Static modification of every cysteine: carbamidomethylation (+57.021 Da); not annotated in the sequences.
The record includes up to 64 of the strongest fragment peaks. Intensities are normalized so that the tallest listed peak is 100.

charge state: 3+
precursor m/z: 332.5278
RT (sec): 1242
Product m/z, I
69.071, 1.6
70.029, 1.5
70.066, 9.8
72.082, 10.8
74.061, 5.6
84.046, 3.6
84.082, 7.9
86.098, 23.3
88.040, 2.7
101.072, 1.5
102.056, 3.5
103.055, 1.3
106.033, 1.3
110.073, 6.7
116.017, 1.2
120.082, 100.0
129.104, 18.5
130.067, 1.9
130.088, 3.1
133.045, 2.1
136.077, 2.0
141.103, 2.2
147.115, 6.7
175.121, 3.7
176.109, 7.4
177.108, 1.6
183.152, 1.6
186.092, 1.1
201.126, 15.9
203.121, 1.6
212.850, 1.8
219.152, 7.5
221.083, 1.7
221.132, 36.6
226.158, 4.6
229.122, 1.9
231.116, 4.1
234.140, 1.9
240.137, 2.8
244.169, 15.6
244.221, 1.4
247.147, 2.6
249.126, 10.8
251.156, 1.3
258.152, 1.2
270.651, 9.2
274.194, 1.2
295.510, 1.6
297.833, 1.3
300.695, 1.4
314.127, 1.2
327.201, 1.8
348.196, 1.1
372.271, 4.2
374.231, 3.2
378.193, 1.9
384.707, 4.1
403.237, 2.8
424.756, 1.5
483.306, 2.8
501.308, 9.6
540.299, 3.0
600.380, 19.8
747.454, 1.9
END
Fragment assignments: y1 = 147.115, y1 2+ = 74.061, y2 = 244.169, y4 = 501.308, y4 2+ = 251.156, y5 = 600.380, y5 2+ = 300.695, y6 = 747.454, y6 2+ = 374.231, y7 2+ = 424.756, b2 = 249.126, y1-H2O = 129.104, y1-NH3 = 130.088, y2-H2O = 226.158, b2-H2O = 231.116, a2 = 221.132, int. VE-CO = 201.126, int. FV-CO = 219.152, int. VE = 229.122, int. FV = 247.147, int. TFV = 348.196, immonium P = 70.066, immonium V = 72.082, immonium E-H2O = 84.046, immonium K-NH3 = 84.082, immonium E = 102.056, immonium F = 120.082
Likeliest peptide: FTFVEKPK
How sure: 99%
Lower-ranked matches: none
Chemical formula: C49H74N10O12
Precursor mass error: +12.8 ppm
Share of listed intensity explained: 73%
Bonds covered: 6 of 7
Protein match: Synaptopodin (SYNPO, Q8N3V7)
Residues: 625-632
Organism: Homo sapiens
Neutral mass: 994.562 Da
Termini: one end was not made by the enzyme
Order not fixed by the main ion series: E5-K6

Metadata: The biological source of the sample is Homo sapiens. Conditions of this sample: strain: HK-2; material: cells; treatment: sodium oxalate. The peptides come from proteins digested with trypsin. MS2 spectra: HCD, acquired on Q Exactive.